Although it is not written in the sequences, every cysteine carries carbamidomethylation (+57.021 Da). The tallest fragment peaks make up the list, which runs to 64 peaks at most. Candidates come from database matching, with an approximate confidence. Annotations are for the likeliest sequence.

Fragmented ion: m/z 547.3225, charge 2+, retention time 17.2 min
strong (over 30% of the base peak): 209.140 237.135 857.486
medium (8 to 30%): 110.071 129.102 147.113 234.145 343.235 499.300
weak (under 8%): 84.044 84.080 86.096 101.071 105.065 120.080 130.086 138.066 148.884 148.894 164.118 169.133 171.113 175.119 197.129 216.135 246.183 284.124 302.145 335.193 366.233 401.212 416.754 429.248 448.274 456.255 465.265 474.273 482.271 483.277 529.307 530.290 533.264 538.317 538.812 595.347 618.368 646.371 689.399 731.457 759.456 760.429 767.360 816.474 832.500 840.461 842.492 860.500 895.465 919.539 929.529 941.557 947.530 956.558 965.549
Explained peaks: 147.11 is y(1) +K, 234.15 is y(2) +S, 335.19 is y(3) +T, 448.27 is y(4) +L, 595.35 is y(5) +F, 499.30 is b(4), 646.37 is b(5) +F, 759.46 is b(6) +L, 860.50 is b(7) +T, 947.53 is b(8) +S, 474.27 is b(8)²⁺, 129.10 is y(1)-H2O, 130.09 is y(1)-NH3, 216.14 is y(2)-H2O, 919.54 is y(8)-H2O, 482.27 is b(4)-NH3, 842.49 is b(7)-H2O, 929.53 is b(8)-H2O, 465.27 is b(8)-H2O²⁺, 731.46 is a(6), 832.50 is a(7), 538.32 is precursor-H2O²⁺, 538.81 is precursor-NH3²⁺, 84.08 is immonium K-NH3, 86.10 is immonium L/I, 120.08 is immonium F
Candidate sequences:
#1 RKVDFLTSK	99%
Modified residues: none
Monoisotopic mass: 1092.6291 Da
Precursor mass error: +1.2 ppm
Intensity explained: 32%
Cleavages seen: 5 of 8
Protein's organism: Toxoplasma gondii
Observed mass: 1092.630 Da
Looks chimeric with: HVPAAATTGLR (2+, m/z 547.31): 175.12 is y(1), 237.14 is b(2), 689.40 is y(7), 760.43 is y(8), 857.49 is y(9), 956.56 is y(10)

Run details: This one is from Toxoplasma gondii ME49. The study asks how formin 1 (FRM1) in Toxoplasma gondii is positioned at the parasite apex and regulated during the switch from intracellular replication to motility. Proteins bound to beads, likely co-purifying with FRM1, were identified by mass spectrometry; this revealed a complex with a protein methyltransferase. Recorded for this sample: strain: ME49; extract: in-gel tryptic digest. Protease for the digest: trypsin. For these measurements the instrument was Orbitrap Eclipse.